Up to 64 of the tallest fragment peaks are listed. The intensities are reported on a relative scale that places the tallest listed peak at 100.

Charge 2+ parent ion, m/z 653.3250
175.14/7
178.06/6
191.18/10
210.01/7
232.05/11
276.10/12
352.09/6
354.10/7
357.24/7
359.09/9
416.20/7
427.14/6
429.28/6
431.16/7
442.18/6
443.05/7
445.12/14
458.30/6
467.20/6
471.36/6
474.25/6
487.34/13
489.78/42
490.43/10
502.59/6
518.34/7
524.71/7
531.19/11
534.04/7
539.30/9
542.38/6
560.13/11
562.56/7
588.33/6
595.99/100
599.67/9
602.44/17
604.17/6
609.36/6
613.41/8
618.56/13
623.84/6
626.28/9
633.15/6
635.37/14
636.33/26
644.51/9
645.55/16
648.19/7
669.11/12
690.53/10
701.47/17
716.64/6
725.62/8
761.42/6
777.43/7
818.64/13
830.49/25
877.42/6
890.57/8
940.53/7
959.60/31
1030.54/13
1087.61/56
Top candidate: AFGAEEVDLQAR (confidence 99%)
Modified residues: none
Formula: C56H88N16O20
Theoretical neutral mass: 1304.6361 Da
Backbone bonds with an ion: 8 of 11
Stretches of unproven order: A1-F2, L9-A11
Annotated peaks: 1087.61 is y10 | 959.60 is y8 | 830.49 is y7 | 701.47 is y6 | 602.44 is y5 | 1030.54 is y9 | 487.34 is y4 | 276.10 is b3 | 191.18 is a2 | 644.51 is prec-18^2+ | 357.24 is y3-17 | 175.14 is y1 | 458.30 is b5-18

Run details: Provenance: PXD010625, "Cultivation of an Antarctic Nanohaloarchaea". Recorded for this sample: run type: fraction series; organism: Candidatus Nanohaloarchaeum antarcticus with Halorubrum lacusprofundi (enrichment co-culture); material: cells (whole cell protein extract); extract: SDS-PAGE gel slice, in-gel trypsin digest; fraction: gel slice 175-315 kDa. Digestion of the proteins employed trypsin. MS/MS acquired on Orbitrap Fusion Lumos. Expect fragment mass errors of up to 0.5 m/z.